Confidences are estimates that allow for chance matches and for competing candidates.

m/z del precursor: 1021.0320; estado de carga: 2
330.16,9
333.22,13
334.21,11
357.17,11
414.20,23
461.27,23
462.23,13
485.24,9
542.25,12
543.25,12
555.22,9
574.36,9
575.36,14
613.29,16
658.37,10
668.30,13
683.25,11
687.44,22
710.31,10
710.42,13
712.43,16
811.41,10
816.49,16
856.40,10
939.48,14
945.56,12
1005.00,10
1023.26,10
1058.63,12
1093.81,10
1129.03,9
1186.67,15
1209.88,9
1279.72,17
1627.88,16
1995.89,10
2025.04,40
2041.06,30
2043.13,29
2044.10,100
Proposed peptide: GQVEQANQELQELIQSVK (99%)
Modifications: none; Chemical formula: C86H145N25O32; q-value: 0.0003; Source protein: Laminin subunit beta-2 (LAMB2, P55268); Location: 1503-1520; Species: Homo sapiens; Measured neutral mass: 2040.049 Da
Labelled peaks:
y3 333.22
b4 414.20
y4 461.27
internal-QVEQ 485.24
b5 542.25
y5 574.36
b6 613.29
y6 687.44
b7-NH3 710.31
y7 816.49
y10 1186.67
y14 1627.88
prec 2041.06

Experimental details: The sample analysed here came from Homo sapiens. Enzyme: trypsin. Which instrument? timsTOF Pro. Fragments with a clear isotope pattern were recalculated as singly charged ions.